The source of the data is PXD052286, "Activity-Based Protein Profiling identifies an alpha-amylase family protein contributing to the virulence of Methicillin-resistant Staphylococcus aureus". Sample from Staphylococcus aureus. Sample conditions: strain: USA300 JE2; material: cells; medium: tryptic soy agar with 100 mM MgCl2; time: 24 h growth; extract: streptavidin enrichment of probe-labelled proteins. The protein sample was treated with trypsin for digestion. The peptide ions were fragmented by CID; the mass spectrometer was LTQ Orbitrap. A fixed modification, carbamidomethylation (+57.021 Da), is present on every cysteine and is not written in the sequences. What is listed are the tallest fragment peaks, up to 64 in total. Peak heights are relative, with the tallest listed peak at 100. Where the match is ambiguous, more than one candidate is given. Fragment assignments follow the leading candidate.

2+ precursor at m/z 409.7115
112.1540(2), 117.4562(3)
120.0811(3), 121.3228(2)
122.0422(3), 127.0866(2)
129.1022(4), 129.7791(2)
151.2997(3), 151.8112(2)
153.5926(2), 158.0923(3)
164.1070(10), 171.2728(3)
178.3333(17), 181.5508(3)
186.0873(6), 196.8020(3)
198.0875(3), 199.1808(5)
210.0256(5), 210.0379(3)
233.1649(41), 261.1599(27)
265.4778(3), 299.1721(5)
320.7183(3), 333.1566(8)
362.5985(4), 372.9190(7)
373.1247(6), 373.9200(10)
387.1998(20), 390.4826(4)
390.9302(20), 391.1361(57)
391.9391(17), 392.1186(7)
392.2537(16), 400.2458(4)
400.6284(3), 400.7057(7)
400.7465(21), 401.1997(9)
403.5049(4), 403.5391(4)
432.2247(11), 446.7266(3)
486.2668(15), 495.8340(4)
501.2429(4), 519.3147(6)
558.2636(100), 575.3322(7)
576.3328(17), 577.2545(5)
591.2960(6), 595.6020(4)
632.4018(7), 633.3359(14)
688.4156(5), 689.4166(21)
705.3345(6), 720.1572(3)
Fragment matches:
y(3): 387.1998
y(4): 501.2429
y(5): 558.2636
y(6): 705.3345
b(2): 261.1599
b(4): 432.2247
y(1)-NH3: 158.0923
a(2): 233.1649
precursor-H2O^2+: 400.7057
precursor-NH3^2+: 401.1997
immonium F: 120.0811
Putative IDs:
1. LFGNPDR [90%]
Chemical formula: C36H55N11O11 | Calculated mass: 817.4083 Da | Share of listed intensity explained: 36% | Bonds covered: 4 of 6 | Organism: Staphylococcus aureus